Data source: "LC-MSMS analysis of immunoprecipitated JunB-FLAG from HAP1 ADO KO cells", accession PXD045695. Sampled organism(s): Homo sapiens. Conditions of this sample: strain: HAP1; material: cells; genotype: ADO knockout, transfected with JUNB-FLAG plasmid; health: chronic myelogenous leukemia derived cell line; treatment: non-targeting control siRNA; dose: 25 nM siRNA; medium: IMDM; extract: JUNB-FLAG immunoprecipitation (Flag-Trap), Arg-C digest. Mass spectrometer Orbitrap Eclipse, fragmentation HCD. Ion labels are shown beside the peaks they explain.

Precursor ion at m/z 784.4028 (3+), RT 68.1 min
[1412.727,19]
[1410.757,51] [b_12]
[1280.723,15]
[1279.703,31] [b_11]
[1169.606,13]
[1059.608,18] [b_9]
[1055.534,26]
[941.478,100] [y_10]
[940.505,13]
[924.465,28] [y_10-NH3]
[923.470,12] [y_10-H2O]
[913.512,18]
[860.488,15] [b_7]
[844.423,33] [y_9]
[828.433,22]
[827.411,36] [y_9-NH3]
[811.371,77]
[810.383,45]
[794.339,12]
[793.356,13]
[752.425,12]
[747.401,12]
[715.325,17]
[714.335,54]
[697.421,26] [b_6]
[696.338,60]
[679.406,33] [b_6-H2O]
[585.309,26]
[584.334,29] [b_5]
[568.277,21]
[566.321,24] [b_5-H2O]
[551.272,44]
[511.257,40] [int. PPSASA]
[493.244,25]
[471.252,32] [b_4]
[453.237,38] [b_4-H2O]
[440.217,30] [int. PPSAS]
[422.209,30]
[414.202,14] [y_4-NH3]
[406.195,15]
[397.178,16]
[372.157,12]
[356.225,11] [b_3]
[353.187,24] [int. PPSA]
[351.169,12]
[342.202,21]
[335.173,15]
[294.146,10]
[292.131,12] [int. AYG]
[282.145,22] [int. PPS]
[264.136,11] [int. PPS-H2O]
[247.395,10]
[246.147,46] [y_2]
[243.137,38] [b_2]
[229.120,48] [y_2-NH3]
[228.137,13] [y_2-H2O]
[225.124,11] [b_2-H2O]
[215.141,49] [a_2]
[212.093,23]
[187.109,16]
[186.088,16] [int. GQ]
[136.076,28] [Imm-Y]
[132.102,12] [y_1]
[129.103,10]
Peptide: ELLDLLYKAYGMPPSASAGQNL
Estimated probability: 99%
Molecular formula: C106H167N25O33S | Precursor mass error: -0.6 ppm | Intensity explained: 56% | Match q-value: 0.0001 | Source protein: Adenosine deaminase (ADA, P00813) | Observed mass: 2350.187 Da